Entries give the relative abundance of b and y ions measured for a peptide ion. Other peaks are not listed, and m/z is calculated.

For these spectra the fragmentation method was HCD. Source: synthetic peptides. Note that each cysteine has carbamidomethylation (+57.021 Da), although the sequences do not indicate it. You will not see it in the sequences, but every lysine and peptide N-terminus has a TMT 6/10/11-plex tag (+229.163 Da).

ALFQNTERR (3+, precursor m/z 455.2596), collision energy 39
picco 166.114: 25 [y2^2+]
picco 175.119: 49 [y1]
picco 281.159: 3 [y4^2+]
picco 301.207: 42 [b1]
picco 331.220: 5 [y2]
picco 338.180: 4 [y5^2+]
picco 402.210: 2 [y6^2+]
picco 414.291: 100 [b2]
picco 475.744: 7 [y7^2+]
picco 532.286: 12 [y8^2+]
picco 561.360: 38 [b3]
picco 595.330: 12 [b8^2+]
picco 675.353: 2 [y5]
picco 689.418: 11 [b4]
picco 803.461: 4 [b5]
picco 1033.552: 2 [b7]

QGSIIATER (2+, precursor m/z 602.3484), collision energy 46
picco 175.119: 100 [y1]
picco 304.162: 11 [y2]
picco 358.229: 25 [b1]
picco 405.209: 8 [y3]
picco 415.250: 17 [b2]
picco 476.246: 13 [y4]
picco 502.282: 95 [b3]
picco 589.330: 9 [y5]
picco 615.366: 85 [b4]
picco 702.414: 4 [y6]
picco 728.450: 27 [b5]
picco 789.446: 3 [y7]
picco 799.488: 11 [b6]
picco 846.468: 13 [y8]
picco 900.535: 1 [b7]

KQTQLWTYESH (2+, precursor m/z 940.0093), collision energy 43
picco 156.077: 100 [y1]
picco 243.109: 42 [y2]
picco 372.151: 7 [y3]
picco 529.342: 30 [b5^2+]
picco 535.215: 4 [y4]
picco 587.428: 25 [b1]
picco 622.382: 8 [b6^2+]
picco 672.906: 5 [b7^2+]
picco 715.487: 12 [b2]
picco 816.534: 10 [b3]
picco 944.593: 26 [b4]
picco 1057.677: 10 [b5]
picco 1243.756: 3 [b6]
picco 1344.804: 2 [b7]

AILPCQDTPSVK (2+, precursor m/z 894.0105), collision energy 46
picco 301.207: 100 [b1]
picco 376.276: 18 [y1]
picco 414.291: 45 [b2]
picco 475.344: 6 [y2]
picco 527.375: 12 [b3]
picco 562.376: 4 [y3]
picco 659.429: 13 [y4]
picco 760.477: 3 [y5]

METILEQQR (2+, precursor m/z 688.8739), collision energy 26
picco 175.119: 55 [y1]
picco 303.178: 9 [y2]
picco 361.211: 39 [b1]
picco 431.236: 71 [y3]
picco 490.253: 49 [b2]
picco 560.279: 15 [y4]
picco 591.301: 38 [b3]
picco 673.363: 22 [y5]
picco 704.385: 74 [b4]
picco 786.447: 16 [y6]
picco 817.469: 72 [b5]
picco 887.495: 47 [y7]
picco 946.512: 100 [b6]
picco 1016.537: 56 [y8]
picco 1074.570: 32 [b7]
picco 1202.629: 29 [b8]

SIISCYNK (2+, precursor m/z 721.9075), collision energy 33
picco 317.202: 71 [b1]
picco 376.276: 42 [y1]
picco 430.286: 100 [b2]
picco 490.319: 33 [y2]
picco 543.370: 80 [b3]
picco 630.402: 23 [b4]
picco 653.382: 30 [y3]
picco 790.433: 20 [b5]
picco 813.413: 35 [y4]
picco 900.445: 88 [y5]
picco 953.496: 15 [b6]
picco 1013.529: 47 [y6]
picco 1067.539: 15 [b7]
picco 1126.613: 20 [y7]

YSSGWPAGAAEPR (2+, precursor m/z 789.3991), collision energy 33
picco 175.119: 12 [y1]
picco 272.172: 100 [y2]
picco 393.234: 22 [b1]
picco 401.214: 2 [y3]
picco 472.251: 2 [y4]
picco 480.266: 11 [b2]
picco 543.289: 1 [y5]
picco 567.298: 7 [b3]
picco 600.310: 3 [y6]
picco 624.319: 17 [b4]
picco 671.347: 2 [y7]
picco 768.400: 38 [y8]
picco 810.398: 46 [b5]
picco 954.479: 4 [y9]
picco 978.488: 5 [b7]
picco 1011.501: 7 [y10]
picco 1035.510: 4 [b8]
picco 1098.533: 7 [y11]
picco 1106.547: 6 [b9]
picco 1177.584: 7 [b10]
picco 1185.565: 17 [y12]
picco 1306.627: 22 [b11]

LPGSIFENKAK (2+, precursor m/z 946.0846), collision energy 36
picco 343.254: 100 [b1]
picco 376.276: 14 [y1]
picco 440.307: 3 [b2]
picco 447.313: 9 [y2]
picco 497.328: 3 [b3]
picco 524.332: 1 [y5^2+]
picco 584.361: 10 [b4]
picco 597.866: 4 [y6^2+]
picco 654.408: 1 [y7^2+]
picco 697.445: 7 [b5]
picco 697.924: 3 [y8^2+]
picco 722.932: 2 [b9^2+]
picco 726.435: 2 [y9^2+]
picco 758.450: 3 [b10^2+]
picco 774.961: 95 [y10^2+]
picco 804.571: 8 [y3]
picco 844.513: 4 [b6]
picco 918.614: 16 [y4]
picco 973.556: 6 [b7]
picco 1047.656: 10 [y5]
picco 1087.599: 3 [b8]
picco 1194.725: 18 [y6]
picco 1307.809: 5 [y7]
picco 1444.856: 3 [b9]
picco 1451.862: 6 [y9]
picco 1515.894: 3 [b10]
picco 1548.915: 77 [y10]